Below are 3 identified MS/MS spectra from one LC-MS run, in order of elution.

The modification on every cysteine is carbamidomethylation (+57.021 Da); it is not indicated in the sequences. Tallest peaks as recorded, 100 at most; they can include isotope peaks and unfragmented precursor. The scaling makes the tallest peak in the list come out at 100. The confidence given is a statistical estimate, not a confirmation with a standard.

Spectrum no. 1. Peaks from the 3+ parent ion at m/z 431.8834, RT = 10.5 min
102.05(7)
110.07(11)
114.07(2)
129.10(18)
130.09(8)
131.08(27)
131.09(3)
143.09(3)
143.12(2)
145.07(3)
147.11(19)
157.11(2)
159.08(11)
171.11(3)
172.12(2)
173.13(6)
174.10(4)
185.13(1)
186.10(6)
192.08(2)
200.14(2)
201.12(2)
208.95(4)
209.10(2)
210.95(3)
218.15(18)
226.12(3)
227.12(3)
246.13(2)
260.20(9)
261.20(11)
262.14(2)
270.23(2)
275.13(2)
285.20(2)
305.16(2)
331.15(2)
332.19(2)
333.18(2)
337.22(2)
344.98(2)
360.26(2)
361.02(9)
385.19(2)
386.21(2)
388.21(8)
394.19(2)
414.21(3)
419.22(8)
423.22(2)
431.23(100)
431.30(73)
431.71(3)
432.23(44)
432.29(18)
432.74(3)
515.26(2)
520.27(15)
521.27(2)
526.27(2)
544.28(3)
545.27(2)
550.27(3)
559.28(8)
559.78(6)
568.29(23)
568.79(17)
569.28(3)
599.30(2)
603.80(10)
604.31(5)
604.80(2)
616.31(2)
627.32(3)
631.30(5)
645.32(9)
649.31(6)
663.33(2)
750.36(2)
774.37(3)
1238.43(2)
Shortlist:
- SAARASTETSNAK	0.99
Error: -2.8 ppm | Organism: Homo sapiens | Residues the ladder does not order: A3-R4, A5-S6
Ion assignments:
102.05 immonium E
129.10 y1-H2O
130.09 y1-NH3
131.08 a2
147.11 y1
159.08 b2
200.14 y2-H2O
201.12 y2-NH3
218.15 y2
332.19 y3
386.21 b4
419.22 y4
520.27 y5
521.27 y5 13C
526.27 b6-H2O
544.28 b6
559.28 y11-H2O++
568.29 y11++
568.79 y11++ 13C
603.80 y12++
604.31 y12++ 13C
627.32 b7-H2O
631.30 y6-H2O
645.32 b7
649.31 y6
750.36 y7
774.37 b8

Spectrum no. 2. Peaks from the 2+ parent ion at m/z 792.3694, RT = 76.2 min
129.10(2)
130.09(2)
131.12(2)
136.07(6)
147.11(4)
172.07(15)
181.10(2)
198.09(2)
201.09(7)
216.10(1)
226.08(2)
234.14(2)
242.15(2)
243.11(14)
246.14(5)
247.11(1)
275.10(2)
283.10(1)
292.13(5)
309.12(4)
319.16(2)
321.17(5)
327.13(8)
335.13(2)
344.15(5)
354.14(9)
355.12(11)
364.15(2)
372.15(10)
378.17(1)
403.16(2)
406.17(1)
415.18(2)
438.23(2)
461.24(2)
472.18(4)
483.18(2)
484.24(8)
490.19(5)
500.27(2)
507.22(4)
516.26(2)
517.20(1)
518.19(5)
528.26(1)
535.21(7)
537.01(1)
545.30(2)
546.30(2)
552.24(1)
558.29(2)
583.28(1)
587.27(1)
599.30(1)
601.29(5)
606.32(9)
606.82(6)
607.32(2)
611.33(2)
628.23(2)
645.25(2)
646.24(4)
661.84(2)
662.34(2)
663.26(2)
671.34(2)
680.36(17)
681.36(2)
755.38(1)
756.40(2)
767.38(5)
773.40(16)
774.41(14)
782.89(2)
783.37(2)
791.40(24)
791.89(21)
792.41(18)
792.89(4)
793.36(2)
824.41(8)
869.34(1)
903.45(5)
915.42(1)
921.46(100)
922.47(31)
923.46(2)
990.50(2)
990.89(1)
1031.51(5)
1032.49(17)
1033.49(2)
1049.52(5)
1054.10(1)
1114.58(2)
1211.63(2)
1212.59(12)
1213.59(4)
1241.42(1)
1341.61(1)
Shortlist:
- GNAEYQPGSPVYSSK	0.99
Error: -1.3 ppm | Organism: Homo sapiens | Residues the ladder does not order: G1-N2, P10-V11
Ion assignments:
129.10 y1-H2O
130.09 y1-NH3
136.07 immonium Y
147.11 y1
172.07 b2
201.09 int AE
226.08 b3-NH3
234.14 y2
243.11 b3
292.13 int YQ
321.17 y3
344.15 a4
354.14 b4-H2O
355.12 b4-NH3
364.15 int AEY
372.15 b4
438.23 int PGSPV
461.24 y9++
484.24 y4
507.22 a5
516.26 y10-H2O++
517.20 b5-H2O
518.19 b5-NH3
535.21 b5
601.29 int PGSPVY
645.25 b6-H2O
646.24 b6-NH3
662.34 y6-H2O
663.26 b6
680.36 y6
681.36 y6 13C
767.38 y7
783.37 p-H2O++
824.41 y8
903.45 y9-H2O
921.46 y9
922.47 y9 13C
923.46 y9 13C2
1031.51 y10-H2O
1032.49 y10-NH3
1033.49 y10-NH3 13C
1049.52 y10
1212.59 y11
1213.59 y11 13C
1341.61 y12

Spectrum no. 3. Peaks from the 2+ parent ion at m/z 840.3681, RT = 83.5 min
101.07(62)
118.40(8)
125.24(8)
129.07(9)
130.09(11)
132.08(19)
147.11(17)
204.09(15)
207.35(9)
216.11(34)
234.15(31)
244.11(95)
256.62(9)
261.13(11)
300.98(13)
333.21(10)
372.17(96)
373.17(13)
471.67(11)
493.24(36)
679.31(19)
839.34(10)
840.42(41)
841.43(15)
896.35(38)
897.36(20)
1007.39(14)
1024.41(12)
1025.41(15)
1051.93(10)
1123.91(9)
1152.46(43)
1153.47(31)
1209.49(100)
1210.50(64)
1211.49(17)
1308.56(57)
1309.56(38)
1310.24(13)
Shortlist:
- GWQVGGAQGCGECVSK	0.99
Error: +1.5 ppm | Organism: Homo sapiens | Residues the ladder does not order: G1-W2, G5-A7, G9-C10, G11-E12
Ion assignments:
101.07 immonium Q
129.07 int GA
130.09 y1-NH3
147.11 y1
216.11 a2
234.15 y2
244.11 b2
333.21 y3
372.17 b3
373.17 b3 13C
493.24 y4
679.31 y6
896.35 y8
1007.39 y9-NH3
1024.41 y9
1025.41 y9 13C
1209.49 y12
1210.50 y12 13C
1308.56 y13
1309.56 y13 13C

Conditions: Organism of origin: Homo sapiens. Sample conditions: material: colorectal tissue, microdissected cells (FFPE); clinical group: normal mucosa. Fragmentation | HCD.